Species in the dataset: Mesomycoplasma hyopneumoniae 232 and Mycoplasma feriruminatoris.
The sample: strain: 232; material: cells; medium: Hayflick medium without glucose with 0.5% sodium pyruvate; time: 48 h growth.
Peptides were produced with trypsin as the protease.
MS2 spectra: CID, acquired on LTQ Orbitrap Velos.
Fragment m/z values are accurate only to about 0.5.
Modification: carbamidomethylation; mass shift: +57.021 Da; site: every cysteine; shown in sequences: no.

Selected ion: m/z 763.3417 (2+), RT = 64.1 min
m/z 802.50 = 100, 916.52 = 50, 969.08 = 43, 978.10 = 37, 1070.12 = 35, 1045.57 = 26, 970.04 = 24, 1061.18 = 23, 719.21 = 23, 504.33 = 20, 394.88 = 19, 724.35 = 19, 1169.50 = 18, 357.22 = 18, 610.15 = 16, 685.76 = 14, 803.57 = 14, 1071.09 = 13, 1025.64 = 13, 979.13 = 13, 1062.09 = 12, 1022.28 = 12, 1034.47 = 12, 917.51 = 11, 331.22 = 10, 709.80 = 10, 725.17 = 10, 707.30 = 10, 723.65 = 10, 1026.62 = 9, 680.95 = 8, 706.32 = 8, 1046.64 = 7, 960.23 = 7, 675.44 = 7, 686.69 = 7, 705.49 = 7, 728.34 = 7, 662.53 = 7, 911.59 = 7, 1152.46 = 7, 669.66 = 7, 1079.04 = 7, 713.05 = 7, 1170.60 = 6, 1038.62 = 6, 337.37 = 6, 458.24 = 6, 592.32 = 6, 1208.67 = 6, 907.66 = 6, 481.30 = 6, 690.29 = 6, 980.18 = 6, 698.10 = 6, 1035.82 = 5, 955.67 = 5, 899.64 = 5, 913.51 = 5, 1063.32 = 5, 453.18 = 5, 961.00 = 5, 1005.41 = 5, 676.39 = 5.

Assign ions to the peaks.
ion	m/z
y3	357.22
a4	453.18
b4	481.30
y4	504.33
b5-H2O	592.32
b5	610.15
y11^2+	662.53
y6	705.49
b6-H2O or y12^2+	706.32
b6-NH3	707.30
b6	724.35
b6 isotope	725.17
y7	802.50
y7 isotope	803.57
y8	916.52
y8 isotope	917.51
b9-NH3	1005.41
b9	1022.28
y9	1045.57
y9 isotope	1046.64
b10-NH3	1152.46
b10	1169.50
b10 isotope	1170.60
y10	1208.67

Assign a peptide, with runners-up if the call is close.
DSDYENPSNFPIK
Assignment confidence: 0.99

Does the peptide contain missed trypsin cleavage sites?
There are none.

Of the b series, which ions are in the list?
b4, b5, b6, b9 and b10.

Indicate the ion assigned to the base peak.
The peak at m/z 802.50 comes from y7, that is, the last 7 residues (PSNFPIK), charge 1+.

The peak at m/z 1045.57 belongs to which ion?
What appears at m/z 1045.57 is y9, namely the last 9 residues (ENPSNFPIK), charge 1+.